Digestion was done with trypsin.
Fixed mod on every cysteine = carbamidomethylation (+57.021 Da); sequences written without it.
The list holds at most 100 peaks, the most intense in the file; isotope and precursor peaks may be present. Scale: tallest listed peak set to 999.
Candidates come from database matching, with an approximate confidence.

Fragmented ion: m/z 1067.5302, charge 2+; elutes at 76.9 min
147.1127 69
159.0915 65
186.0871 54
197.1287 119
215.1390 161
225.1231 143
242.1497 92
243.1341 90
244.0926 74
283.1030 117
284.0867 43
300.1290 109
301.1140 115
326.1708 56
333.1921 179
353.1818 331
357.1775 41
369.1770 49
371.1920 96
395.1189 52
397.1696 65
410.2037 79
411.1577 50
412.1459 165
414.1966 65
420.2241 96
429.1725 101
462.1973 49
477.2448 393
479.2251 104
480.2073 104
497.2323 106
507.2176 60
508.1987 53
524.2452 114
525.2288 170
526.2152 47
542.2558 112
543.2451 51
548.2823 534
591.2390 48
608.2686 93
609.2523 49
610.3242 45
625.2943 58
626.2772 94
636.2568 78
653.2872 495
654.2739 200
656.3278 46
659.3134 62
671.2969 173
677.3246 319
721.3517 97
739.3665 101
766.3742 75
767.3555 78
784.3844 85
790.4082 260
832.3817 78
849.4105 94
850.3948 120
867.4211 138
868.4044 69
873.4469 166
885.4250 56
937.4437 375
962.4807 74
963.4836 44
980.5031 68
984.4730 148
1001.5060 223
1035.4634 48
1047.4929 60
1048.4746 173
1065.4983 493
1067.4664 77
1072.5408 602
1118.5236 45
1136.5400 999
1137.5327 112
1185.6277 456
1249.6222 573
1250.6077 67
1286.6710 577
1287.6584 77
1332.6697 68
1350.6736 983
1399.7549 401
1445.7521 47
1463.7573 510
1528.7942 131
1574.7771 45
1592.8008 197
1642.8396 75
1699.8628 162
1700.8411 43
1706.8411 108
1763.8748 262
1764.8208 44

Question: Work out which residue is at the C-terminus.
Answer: Lysine, i.e. K.

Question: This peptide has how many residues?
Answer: 19 residues long.

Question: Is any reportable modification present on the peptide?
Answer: Yes, it is modified: oxidation on M12.

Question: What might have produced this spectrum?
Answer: ELQGNELTLAQM[Oxidation]LEAGSWK
Confidence: 99%
Also possible: -

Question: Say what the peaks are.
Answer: 147.1127: y1 | 333.1921: y2 | 420.2241: y3 | 477.2448: y4 | 548.2823: y5 | 677.3246: y6 | 790.4082: y7 | 937.4437: y8 | 1065.4983: y9 | 1136.5400: y10 | 1249.6222: y11 | 1350.6736: y12 | 1463.7573: y13 | 1592.8008: y14 | 1706.8411: y15 | 1763.8748: y16 | 243.1341: b2 | 371.1920: b3 | 542.2558: b5 | 671.2969: b6 | 784.3844: b7 | 885.4250: b8 | 659.3134: y6-H2O | 873.4469: y8-CH4SO | 1001.5060: y9-CH4SO | 1047.4929: y9-H2O | 1048.4746: y9-NH3 | 1072.5408: y10-CH4SO | 1118.5236: y10-H2O | 1185.6277: y11-CH4SO | 1286.6710: y12-CH4SO | 1332.6697: y12-H2O | 1399.7549: y13-CH4SO | 1445.7521: y13-H2O | 1528.7942: y14-CH4SO | 1574.7771: y14-H2O | 1642.8396: y15-CH4SO | 1699.8628: y16-CH4SO | 225.1231: b2-H2O | 353.1818: b3-H2O | 410.2037: b4-H2O | 524.2452: b5-H2O | 525.2288: b5-NH3 | 653.2872: b6-H2O | 654.2739: b6-NH3 | 766.3742: b7-H2O | 767.3555: b7-NH3 | 867.4211: b8-H2O | 868.4044: b8-NH3 | 980.5031: b9-H2O | 215.1390: a2 | 186.0871: int QG | 242.1497: int LQ | 244.0926: int NE | 283.1030: int GNE-H2O | 300.1290: int QGN | 301.1140: int GNE | 357.1775: int NEL | 414.1966: int GNEL | 429.1725: int QGNE | 159.0915: W immonium

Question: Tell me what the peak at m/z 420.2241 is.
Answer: Ion y3 is the peak at m/z 420.2241: the last 3 residues (SWK), charge 1+.

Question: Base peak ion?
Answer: m/z 1136.5400 is y10: the last 10 residues (AQMLEAGSWK), charge 1+.

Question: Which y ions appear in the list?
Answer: y1, y2, y3, y4, y5, y6, y7, y8, y9, y10, y11, y12, y13, y14, y15 and y16.